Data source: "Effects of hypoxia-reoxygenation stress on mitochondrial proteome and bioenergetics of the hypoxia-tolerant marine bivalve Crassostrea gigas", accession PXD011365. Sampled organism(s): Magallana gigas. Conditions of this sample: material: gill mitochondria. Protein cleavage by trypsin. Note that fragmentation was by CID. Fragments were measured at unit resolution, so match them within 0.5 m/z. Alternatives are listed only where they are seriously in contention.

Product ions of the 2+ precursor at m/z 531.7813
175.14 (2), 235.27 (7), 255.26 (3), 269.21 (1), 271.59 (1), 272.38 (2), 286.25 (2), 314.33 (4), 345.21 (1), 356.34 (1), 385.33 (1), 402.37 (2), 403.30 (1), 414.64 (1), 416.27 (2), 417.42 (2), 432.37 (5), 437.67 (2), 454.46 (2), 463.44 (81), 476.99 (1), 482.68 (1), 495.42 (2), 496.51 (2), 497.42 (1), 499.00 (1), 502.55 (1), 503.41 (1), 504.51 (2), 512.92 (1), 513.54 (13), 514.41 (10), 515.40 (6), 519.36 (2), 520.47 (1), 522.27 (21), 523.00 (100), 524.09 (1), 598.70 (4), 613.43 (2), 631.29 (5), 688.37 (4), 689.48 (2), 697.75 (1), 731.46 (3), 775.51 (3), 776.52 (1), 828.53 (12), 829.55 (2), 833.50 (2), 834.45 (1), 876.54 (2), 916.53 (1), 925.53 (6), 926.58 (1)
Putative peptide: HPPGLESPTK
Probability correct: 99%
PTMs: none
Formula: C47H75N13O15
Calculated mass: 1061.5506 Da
Precursor error: -2.4 ppm
Share of listed intensity explained: 67%
Protein match: Uncharacterized protein (A0A8W8LVZ9)
Taxon: Magallana gigas
Precursor neutral mass: 1061.548 Da
Identified fragments:
432.37 y4
731.46 y7
828.53 y8
925.53 y9
463.44 y9^2
235.27 b2
631.29 b6
272.38 y5-H2O^2
314.33 b3-H2O
523.00 precursor-H2O^2
829.55 y8 iso1
926.58 y9 iso1